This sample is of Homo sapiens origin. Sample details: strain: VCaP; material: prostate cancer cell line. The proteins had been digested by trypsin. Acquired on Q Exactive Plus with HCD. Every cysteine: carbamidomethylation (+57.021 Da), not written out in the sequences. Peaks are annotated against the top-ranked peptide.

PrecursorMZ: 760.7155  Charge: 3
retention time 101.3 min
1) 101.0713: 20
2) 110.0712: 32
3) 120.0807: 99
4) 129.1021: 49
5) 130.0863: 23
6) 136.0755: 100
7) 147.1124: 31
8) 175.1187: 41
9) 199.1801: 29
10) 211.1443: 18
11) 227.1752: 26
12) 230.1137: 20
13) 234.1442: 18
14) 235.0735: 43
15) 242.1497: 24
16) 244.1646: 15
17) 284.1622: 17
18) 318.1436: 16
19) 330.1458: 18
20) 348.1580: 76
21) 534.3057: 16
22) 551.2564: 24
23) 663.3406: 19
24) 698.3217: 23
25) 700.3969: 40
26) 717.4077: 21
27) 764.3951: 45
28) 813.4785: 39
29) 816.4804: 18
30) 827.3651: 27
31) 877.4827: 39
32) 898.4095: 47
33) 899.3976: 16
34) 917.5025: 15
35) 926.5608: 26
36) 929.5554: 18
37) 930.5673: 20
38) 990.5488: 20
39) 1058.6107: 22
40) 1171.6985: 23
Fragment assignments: 175.1187: y1, 534.3057: y4, 663.3406: y5, 764.3951: y6, 877.4827: y7, 990.5488: y8, 551.2564: b6, 698.3217: b7, 827.3651: b8, 898.4095: b9, 700.3969: y6-CH4SO, 813.4785: y7-CH4SO, 926.5608: y8-CH4SO, 199.1801: int LL-CO, 227.1752: int LL, 230.1137: int TQ, 242.1497: int QL, 101.0713: imm(Q), 110.0712: imm(H), 120.0807: imm(F), 136.0755: imm(Y)
Match: GHAADVFEAYTQLLTEM[+15.9949]VLR (0.99)
Calculated monoisotopic mass: 2279.1256 Da
Precursor error: -0.4 ppm
Explained intensity: 61%
Backbone bonds with an ion: 10 of 19
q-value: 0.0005
Protein: E3 ubiquitin-protein ligase UBR4 (UBR4, Q5T4S7)
Protein positions: 3147-3166